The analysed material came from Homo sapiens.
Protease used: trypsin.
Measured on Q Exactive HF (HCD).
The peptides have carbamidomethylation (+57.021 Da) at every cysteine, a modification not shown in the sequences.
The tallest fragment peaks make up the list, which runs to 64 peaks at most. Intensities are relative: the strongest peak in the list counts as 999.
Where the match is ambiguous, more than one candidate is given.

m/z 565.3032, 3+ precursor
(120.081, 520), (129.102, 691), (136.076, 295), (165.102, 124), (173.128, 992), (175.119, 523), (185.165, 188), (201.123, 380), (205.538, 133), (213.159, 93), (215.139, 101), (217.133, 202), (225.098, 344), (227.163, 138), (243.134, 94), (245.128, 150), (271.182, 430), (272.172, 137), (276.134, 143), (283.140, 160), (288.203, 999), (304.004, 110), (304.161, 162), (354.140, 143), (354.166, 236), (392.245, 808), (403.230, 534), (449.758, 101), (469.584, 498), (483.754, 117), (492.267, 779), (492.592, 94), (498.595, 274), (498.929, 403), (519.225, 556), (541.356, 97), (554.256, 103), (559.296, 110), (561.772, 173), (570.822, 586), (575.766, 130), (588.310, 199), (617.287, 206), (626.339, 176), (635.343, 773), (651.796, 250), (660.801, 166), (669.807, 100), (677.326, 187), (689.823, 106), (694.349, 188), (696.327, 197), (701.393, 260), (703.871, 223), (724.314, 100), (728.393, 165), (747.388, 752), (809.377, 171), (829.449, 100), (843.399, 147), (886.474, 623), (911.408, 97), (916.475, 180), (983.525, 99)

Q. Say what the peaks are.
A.
175.119 y1
272.172 y2
541.356 y4
271.182 y4 2+
392.245 y6 2+
449.758 y7 2+
570.822 y9 2+
635.343 y10 2+
703.871 y11 2+
469.584 y11 3+
747.388 y12 2+
498.595 y12 3+
201.123 b2
554.256 b5
911.408 b8
626.339 y10-H2O 2+
173.128 a2
559.296 precursor-H2O 3+
354.140 internal SHE
498.929 y12 3+ iso1

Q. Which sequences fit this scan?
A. SLSHELEDLEIRPR
Probability: 0.99
Likely also present: FPGQLNADLR [z=2] - b2 245.128, y2 288.203, y3 403.230, y5 588.310, y6 701.393, y7 829.449, b8 843.399, y8 886.474, y9 983.525